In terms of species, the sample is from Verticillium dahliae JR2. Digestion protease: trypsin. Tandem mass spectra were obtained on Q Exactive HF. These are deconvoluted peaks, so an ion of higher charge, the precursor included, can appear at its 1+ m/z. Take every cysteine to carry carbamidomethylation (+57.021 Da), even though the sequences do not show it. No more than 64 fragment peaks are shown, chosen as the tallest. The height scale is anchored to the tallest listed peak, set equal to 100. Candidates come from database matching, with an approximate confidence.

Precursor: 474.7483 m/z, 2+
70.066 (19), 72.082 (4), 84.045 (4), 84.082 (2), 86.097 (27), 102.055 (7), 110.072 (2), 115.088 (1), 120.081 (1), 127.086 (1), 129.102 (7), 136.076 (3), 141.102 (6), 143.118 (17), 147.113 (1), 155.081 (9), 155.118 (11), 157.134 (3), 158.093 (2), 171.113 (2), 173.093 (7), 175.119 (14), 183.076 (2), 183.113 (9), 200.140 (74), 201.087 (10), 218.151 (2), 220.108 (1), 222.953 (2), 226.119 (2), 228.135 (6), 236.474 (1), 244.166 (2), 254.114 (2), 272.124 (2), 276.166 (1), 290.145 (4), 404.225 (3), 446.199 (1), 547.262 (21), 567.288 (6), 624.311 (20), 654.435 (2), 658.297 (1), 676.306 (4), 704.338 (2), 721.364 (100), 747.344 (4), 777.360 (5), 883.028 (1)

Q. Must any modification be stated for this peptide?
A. No reportable modification.

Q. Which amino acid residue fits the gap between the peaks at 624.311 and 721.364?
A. Measured gap 97.053 versus residue mass 97.053: a match to proline (P).

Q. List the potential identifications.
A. NIPGYQTR, probability 99%

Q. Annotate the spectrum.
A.
y6	721.364
a2	200.140
Imm-L/I	86.097
y5	624.311
Imm-P	70.066
y1	175.119
internal-PG	155.081
y4	567.288
b2	228.135
Imm-Q-NH3	84.045
y3	404.225
Imm-Y	136.076
y6-NH3	704.338
y1-NH3	158.093
internal-PG-CO	127.086
y2	276.166